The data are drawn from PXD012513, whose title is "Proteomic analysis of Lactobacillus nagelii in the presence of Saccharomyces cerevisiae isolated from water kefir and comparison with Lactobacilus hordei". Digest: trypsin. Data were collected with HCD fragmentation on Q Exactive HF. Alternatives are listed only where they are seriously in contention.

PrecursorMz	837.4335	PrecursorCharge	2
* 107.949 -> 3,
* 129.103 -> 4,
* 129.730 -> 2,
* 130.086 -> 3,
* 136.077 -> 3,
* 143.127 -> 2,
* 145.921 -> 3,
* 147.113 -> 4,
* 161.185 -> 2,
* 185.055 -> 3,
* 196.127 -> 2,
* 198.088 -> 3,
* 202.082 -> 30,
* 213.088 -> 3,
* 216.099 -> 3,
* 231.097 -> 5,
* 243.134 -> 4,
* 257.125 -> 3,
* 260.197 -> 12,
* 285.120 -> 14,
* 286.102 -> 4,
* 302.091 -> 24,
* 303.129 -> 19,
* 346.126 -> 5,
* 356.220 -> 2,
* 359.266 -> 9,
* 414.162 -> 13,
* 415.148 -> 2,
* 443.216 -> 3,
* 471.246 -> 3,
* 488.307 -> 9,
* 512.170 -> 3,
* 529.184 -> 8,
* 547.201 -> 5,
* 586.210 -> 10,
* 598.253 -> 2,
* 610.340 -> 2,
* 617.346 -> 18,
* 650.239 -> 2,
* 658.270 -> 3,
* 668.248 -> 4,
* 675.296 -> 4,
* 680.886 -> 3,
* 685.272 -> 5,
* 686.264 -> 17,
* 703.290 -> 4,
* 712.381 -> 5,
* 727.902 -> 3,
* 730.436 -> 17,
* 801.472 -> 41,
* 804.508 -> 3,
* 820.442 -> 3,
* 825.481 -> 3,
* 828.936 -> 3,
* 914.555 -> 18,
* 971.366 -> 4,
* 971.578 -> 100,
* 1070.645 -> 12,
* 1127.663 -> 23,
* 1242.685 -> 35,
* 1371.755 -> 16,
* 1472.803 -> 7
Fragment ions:
y1	147.11
y2	260.20
y3	359.27
y4	488.31
y5	617.35
y6	730.44
y7	801.47
y8	914.56
y9	971.58
y10	1070.65
y11	1127.66
y12	1242.69
b2	202.08
b3	303.13
b5	547.20
b7	703.29
y1-H2O	129.10
y1-NH3	130.09
b2-NH3	185.06
b3-H2O	285.12
b3-NH3	286.10
b4-H2O	414.16
b4-NH3	415.15
b5-H2O	529.18
b6-H2O	586.21
b7-H2O	685.27
b7-NH3	686.26
a7	675.30
int(NT-H2O)	198.09
int(TE-H2O)	213.09
int(NT)	216.10
int(TE)	231.10
int(IE)	243.13
int(TED)	346.13
int(AIEE)	443.22
int(IEEV)	471.25
Rank 1: SNTEDGVGLAIEEVLK (confidence 99%)
Modified residues: none | Elemental formula: C71H120N18O28 | Monoisotopic mass: 1672.8519 Da | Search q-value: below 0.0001 | Protein: HAD family hydrolase (BSQ49_03215, A0A3Q8C8Y8) | Position in protein: 271-286 | Organism: Liquorilactobacillus hordei | Order not fixed by the main ion series: S1-N2